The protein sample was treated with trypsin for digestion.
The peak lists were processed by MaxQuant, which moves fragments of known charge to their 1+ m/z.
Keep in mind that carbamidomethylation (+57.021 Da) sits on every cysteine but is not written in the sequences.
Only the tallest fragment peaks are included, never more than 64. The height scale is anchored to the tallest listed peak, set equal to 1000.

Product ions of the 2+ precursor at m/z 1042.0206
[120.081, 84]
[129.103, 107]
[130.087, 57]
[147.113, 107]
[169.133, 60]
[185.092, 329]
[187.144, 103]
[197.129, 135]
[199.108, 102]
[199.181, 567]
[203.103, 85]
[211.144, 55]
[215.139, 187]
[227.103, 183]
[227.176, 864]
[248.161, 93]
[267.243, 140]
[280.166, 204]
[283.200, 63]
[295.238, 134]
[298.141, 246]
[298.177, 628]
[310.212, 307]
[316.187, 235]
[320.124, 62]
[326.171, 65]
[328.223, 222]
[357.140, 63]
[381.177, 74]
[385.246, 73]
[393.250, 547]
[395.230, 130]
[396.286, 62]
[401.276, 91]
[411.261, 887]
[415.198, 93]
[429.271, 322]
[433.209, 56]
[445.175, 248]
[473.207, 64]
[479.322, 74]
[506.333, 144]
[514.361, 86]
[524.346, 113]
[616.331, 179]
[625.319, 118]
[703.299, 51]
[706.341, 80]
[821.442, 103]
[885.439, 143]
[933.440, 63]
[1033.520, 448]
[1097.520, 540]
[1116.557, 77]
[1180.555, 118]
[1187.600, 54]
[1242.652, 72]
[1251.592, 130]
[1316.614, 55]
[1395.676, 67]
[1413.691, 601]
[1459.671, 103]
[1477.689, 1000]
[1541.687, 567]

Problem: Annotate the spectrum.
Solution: y1 +K at 147.113 | y2 +T at 248.161 | y3 +F at 395.230 | y5 +TE at 625.319 | y7 +LM[Oxidation] at 885.439 | y9 +PD at 1097.520 | y13 at 1541.687 | b2 +LI at 227.176 | b3 +T at 328.223 | b4 +T at 429.271 | y1-H2O at 129.103 | y1-NH3 at 130.087 | y7-CH4SO at 821.442 | y9-CH4SO at 1033.520 | y10-CH4SO at 1180.555 | y11-CH4SO at 1251.592 | y13-CH4SO at 1477.689 | b3-H2O at 310.212 | b4-H2O at 411.261 | b5-H2O at 524.346 | a2 at 199.181 | a4 at 401.276 | internal TT-H2O at 185.092 | internal IT-CO at 187.144 | internal IT-H2O at 197.129 | internal PE-CO at 199.108 | internal TT at 203.103 | internal LP at 211.144 | internal IT at 215.139 | internal PE at 227.103 | internal PEA at 298.141 | internal ITT-H2O at 298.177 | internal ITT at 316.187 | internal PDL at 326.171 | internal PEAM[Oxidation] at 445.175 | internal M[Oxidation]PDL at 473.207 | internal PDLM[Oxidation]TE at 703.299 | immonium F at 120.081

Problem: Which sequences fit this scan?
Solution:
  LITTLPEAM[Oxidation]PDLM[Oxidation]TEFTK, high, 99%

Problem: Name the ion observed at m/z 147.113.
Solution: The signal at m/z 147.113 corresponds to y1, namely the last residue (K), charge 1+.

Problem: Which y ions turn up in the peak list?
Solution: y1, y2, y3, y5, y7, y9 and y13.